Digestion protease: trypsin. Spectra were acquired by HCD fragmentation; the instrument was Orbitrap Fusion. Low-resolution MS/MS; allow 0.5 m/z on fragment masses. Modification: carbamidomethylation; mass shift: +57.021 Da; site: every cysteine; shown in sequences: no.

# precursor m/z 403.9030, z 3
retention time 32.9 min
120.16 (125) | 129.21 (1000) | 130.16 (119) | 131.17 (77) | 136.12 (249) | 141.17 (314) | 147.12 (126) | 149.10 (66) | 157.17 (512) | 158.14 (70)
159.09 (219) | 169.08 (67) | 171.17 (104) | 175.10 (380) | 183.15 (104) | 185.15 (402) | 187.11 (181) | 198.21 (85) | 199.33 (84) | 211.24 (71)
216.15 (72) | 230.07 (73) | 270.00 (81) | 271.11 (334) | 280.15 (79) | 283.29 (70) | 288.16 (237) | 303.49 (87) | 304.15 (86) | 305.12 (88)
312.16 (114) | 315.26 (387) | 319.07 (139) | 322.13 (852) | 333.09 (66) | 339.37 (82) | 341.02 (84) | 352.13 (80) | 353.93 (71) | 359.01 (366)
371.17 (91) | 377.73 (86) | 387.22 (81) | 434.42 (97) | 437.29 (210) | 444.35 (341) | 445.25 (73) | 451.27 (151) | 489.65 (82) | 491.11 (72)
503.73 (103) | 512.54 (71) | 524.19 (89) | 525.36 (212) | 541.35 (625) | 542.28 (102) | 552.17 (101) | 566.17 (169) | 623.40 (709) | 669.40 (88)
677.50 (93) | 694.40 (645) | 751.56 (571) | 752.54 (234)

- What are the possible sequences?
  ADGSKPLPGVLR
Conf.: 0.99
Other contenders: none found

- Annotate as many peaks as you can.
  541.35 y5+, 751.56 y7+, 157.17 y1-H2O+, 175.10 y1+, 444.35 y4+, 288.16 y2+, 752.54 y7+ iso1, 159.09 a2+, 187.11 b2+, 542.28 y5+ iso1, 669.40 b7+, 387.22 y3+, 445.25 y4+ iso1, 230.07 b5++, 216.15 a3+, 512.54 y10++, 169.08 b2-H2O+

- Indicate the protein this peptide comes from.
  Putative metallo-beta-lactamase family protein (TK0001_3730, A0A2N9ASS6), residues 2 to 13 (other genes whose proteins hold it: 1).

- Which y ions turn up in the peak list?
  y1, y2, y3, y4, y5, y7 and y10.

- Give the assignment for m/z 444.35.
  The peak at m/z 444.35 comes from y4+, that is, the last 4 residues (GVLR), charge 1+.

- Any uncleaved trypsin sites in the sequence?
  Missed sites: 0.